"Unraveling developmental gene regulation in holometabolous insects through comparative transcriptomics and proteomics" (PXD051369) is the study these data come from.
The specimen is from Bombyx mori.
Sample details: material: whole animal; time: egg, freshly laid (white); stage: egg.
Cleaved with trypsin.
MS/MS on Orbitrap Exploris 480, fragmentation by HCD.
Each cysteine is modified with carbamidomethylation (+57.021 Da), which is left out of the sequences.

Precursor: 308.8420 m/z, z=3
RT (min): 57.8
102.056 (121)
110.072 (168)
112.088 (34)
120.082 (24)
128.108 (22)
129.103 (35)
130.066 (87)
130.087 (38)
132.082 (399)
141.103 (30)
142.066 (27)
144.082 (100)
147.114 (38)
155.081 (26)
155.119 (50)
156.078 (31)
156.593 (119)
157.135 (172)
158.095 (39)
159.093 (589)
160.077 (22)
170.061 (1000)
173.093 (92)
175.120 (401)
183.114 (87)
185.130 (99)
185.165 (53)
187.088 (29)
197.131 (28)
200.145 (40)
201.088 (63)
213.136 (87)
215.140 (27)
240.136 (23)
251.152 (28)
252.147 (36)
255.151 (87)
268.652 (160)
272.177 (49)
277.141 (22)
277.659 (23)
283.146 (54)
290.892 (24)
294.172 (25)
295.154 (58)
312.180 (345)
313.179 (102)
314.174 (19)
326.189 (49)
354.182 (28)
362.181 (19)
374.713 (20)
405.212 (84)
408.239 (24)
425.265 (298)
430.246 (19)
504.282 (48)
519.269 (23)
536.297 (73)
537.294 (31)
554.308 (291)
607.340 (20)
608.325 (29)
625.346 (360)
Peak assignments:
175.120 y_1
312.180 y_2
156.593 y_2^2
425.265 y_3
213.136 y_3^2
554.308 y_4
277.659 y_4^2
625.346 y_5
313.179 y_5^2
158.095 y_1-NH3
294.172 y_2-H2O
295.154 y_2-NH3
408.239 y_3-NH3
536.297 y_4-H2O
268.652 y_4-H2O^2
607.340 y_5-H2O
608.325 y_5-NH3
272.177 a_2
157.135 internal-LA-CO
173.093 internal-AE-CO
185.130 internal-LA
201.088 internal-AE
251.152 internal-LH
314.174 internal-LAE
102.056 imm. E
110.072 imm. H
112.088 imm. R-NH3
159.093 imm. W
Leading candidate: WLAELHR
Conf.: firm
Calculated monoisotopic mass: 923.4977 Da
Bond coverage: 5 of 6
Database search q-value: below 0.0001
Stretches of unproven order: W1-L2